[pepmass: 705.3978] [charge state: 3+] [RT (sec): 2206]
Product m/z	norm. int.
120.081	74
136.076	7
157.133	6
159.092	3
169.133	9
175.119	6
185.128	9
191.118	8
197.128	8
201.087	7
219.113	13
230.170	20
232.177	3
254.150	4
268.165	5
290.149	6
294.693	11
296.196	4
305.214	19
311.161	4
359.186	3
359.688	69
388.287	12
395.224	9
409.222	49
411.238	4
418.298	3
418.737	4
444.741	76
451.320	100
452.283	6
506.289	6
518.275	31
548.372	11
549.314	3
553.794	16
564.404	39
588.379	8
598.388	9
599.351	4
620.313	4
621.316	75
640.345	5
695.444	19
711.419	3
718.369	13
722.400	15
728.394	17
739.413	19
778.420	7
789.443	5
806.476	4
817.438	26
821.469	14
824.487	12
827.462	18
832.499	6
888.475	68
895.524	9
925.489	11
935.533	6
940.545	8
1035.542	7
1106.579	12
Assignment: [TMTpro]-SNDPVAFALAEMLK[TMTpro] (99%)
Formula: C83[13C]14H158N18[15N]4O27S; Mass error: -1.1 ppm; Bonds covered: 12 of 13; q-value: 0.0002; Source protein: Tropomodulin-1 (Tmod1, P49813); Organism: Mus musculus; Precursor neutral mass: 2113.172 Da
Interpreted peaks: 451.320 y1, 621.316 b3, 120.081 Imm-F, 888.475 b6, 564.404 y2, 817.438 b5, 695.444 y3, 305.214 cleaved tag, 718.369 b4, 219.113 internal-AF, 824.487 y4, 1106.579 b8, 169.133 internal-PV-CO, 185.128 internal-AL, 895.524 y5, 197.128 internal-PV, 191.118 internal-AF-CO, 1035.542 b7, 201.087 internal-AE, 290.149 internal-AFA, 506.289 b2, 157.133 internal-AL-CO, 789.443 a5, 268.165 internal-PVA, 806.476 y4-H2O
Probably mixed in: [TMTpro]-FFEVILIDPFHK[TMTpro], charge 3, m/z 705.08; its peaks: 588.379 y2, 599.351 b2, 728.394 b3, 827.462 b4, 832.499 y4, 940.545 b5

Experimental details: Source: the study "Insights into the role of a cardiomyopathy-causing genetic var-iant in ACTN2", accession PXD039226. Biological source: Mus musculus. Conditions of this sample: strain: C57BL/6J; material: embryonic heart ventricle; time: embryonic day 15.5; multiplexed genotypes: wild type and homozygous Actn2 p.Met228Thr (6 each). Protease: trypsin. MS/MS acquired on Q Exactive HF.